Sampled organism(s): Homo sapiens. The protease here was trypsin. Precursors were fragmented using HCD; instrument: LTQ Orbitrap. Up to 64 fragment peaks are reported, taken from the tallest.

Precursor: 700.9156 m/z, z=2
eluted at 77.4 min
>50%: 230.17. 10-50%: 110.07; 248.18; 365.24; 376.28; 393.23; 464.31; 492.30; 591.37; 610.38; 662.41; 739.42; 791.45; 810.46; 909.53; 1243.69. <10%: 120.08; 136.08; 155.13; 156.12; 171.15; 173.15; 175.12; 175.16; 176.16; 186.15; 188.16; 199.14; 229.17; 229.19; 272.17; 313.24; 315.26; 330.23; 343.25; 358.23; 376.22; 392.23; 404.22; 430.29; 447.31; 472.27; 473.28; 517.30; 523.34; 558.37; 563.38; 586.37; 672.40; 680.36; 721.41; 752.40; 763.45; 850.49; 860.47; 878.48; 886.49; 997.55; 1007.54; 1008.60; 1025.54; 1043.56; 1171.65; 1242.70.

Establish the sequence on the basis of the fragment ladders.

Precursor at m/z 700.9156 and 2+, hence neutral mass 1399.817 Da.

Stepping through the y ions from the C-terminus, beginning from water plus a proton (19.018):
y1 376.28: +357.26 = K(+229.16)
y2 523.34: +147.06 = F
y3 610.38: +87.04 = S
y4 739.42: +129.04 = E
y5 810.46: +71.04 = A
y6 909.53: +99.07 = V
y7 1008.60: +99.07 = V
How far from the last y ion to MH+? 392.22 = Y with the terminal +229.16

Reading the b ions from the N-terminus, with a proton (1.007) as the start:
b1 393.23: +392.22 = Y with the terminal +229.16
b2 492.30: +99.07 = V
b3 591.37: +99.07 = V
b4 662.41: +71.04 = A
b5 791.45: +129.04 = E
b6 878.48: +87.03 = S
b7 1025.54: +147.06 = F
From: last b ion; to: whole peptide (MH+ - H2O); difference: 357.27 = K(+229.16)

(tmt)-YVVAESFK(tmt) is the matched peptide, and its calculated mass is 1399.812 Da.

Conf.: very high
Ion assignments:
120.08,immonium F
136.08,immonium Y
171.15,VV-CO internal
199.14,VV internal
230.17,intact tag
365.24,a1
376.28,y1
393.23,b1
464.31,a2
492.30,b2
523.34,y2
563.38,a3
591.37,b3
610.38,y3
662.41,b4
721.41,y4-H2O
739.42,y4
763.45,a5
791.45,b5
810.46,y5
850.49,a6
860.47,b6-H2O
878.48,b6
909.53,y6
997.55,a7
1007.54,b7-H2O
1008.60,y7
1025.54,b7